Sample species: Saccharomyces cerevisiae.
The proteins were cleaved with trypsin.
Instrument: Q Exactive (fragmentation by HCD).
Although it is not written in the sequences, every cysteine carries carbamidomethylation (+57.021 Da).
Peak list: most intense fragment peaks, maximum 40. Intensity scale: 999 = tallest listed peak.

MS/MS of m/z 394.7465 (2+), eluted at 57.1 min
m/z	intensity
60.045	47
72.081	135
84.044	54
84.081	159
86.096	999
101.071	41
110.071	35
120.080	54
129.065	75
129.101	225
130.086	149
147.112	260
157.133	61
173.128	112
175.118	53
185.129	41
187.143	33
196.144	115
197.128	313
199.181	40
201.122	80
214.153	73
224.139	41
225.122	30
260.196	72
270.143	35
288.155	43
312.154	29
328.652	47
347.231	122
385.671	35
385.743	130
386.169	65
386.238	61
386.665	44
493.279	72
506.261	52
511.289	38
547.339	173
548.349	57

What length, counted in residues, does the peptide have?
Number of residues: 7.

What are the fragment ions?
  60.045 imm. S
  84.044 imm. Q-NH3
  84.081 imm. K-NH3
  86.096 imm. L/I
  101.071 a1
  129.101 y1-H2O
  130.086 y1-NH3
  147.112 y1
  173.128 internal IS-CO
  201.122 internal IS
  214.153 a2
  224.139 b2-H2O
  225.122 b2-NH3
  260.196 y2
  270.143 internal SLS-H2O
  288.155 internal SLS
  312.154 b3-NH3
  347.231 y3
  385.743 parent-H2O++
  386.238 parent-NH3++
  511.289 b5-H2O
  547.339 y5

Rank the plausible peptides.
- QISLSLK (95%)

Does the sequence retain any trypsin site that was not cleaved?
None.

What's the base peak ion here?
That's imm. L/I at m/z 86.096, in other words the immonium ion of leucine or isoleucine.

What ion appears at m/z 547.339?
m/z 547.339 = y5; the last 5 residues (SLSLK), charge 1+.